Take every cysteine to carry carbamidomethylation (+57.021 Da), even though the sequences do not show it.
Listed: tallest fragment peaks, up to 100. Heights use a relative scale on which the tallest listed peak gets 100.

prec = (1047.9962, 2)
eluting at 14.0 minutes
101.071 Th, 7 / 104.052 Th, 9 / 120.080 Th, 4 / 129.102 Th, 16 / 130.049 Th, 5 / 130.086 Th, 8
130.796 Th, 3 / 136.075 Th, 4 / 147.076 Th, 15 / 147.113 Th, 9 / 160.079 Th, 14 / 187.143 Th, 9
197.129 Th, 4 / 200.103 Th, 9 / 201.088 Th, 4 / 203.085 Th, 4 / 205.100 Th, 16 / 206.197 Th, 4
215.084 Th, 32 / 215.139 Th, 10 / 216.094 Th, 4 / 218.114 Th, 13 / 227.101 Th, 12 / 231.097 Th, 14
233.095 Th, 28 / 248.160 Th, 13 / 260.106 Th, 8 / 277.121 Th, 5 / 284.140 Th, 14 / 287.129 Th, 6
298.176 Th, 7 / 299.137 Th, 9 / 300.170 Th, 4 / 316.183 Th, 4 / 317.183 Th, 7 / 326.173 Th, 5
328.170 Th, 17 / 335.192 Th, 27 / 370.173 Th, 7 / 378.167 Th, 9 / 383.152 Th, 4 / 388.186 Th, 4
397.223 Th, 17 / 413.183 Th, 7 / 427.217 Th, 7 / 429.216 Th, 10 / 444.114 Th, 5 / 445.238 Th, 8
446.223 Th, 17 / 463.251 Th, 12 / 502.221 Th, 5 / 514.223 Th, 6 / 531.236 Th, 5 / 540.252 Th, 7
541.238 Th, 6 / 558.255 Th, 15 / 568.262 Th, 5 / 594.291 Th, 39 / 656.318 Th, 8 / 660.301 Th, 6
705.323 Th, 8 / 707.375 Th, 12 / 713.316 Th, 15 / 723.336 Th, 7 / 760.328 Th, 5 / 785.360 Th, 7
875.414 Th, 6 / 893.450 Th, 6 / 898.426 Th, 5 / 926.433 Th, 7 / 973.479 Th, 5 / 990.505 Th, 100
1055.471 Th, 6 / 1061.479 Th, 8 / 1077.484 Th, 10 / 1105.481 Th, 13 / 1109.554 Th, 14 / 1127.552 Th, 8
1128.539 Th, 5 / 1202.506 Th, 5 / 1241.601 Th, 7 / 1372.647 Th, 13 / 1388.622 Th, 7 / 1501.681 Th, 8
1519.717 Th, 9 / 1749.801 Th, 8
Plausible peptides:
1. MTITEFMNHPWIMQSTK | 99%
Molecular formula: C93H143N23O26S3
Calculated monoisotopic mass: 2093.9737 Da
Precursor mass error: +2.0 ppm
Matched intensity: 71%
Cleavages seen: 14 of 16
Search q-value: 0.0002
Ions assigned: 147.11 (y1); 248.16 (y2); 335.19 (y3); 463.25 (y4); 594.29 (y5); 707.38 (y6); 893.45 (y7); 990.51 (y8); 1127.55 (y9); 1241.60 (y10); 1372.65 (y11); 1519.72 (y12); 1749.80 (y14); 875.41 (y14++); 233.10 (b2); 723.34 (b6); 1105.48 (b9); 1388.62 (b11); 1501.68 (b12); 129.10 (y1-H2O); 130.09 (y1-NH3); 317.18 (y3-H2O); 445.24 (y4-H2O); 446.22 (y4-NH3); 973.48 (y8-NH3); 1109.55 (y9-H2O); 215.08 (b2-H2O); 328.17 (b3-H2O); 429.22 (b4-H2O); 558.26 (b5-H2O); 705.32 (b6-H2O); 205.10 (a2); 1077.48 (a9); 187.14 (internal-TI-CO); 197.13 (internal-TI-H2O); 215.14 (internal-TI); 231.10 (internal-TE); 260.11 (internal-MQ); 284.14 (internal-PW); 300.17 (internal-WI); 378.17 (internal-TEF); 383.15 (internal-MNH); 397.22 (internal-PWI); 656.32 (internal-PWIMQ); 101.07 (imm(Q)); 104.05 (imm(M)); 120.08 (imm(F))

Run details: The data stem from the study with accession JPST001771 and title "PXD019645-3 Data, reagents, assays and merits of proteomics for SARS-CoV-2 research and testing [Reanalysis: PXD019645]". Digest: trypsin. Instrument used: Orbitrap Fusion Lumos.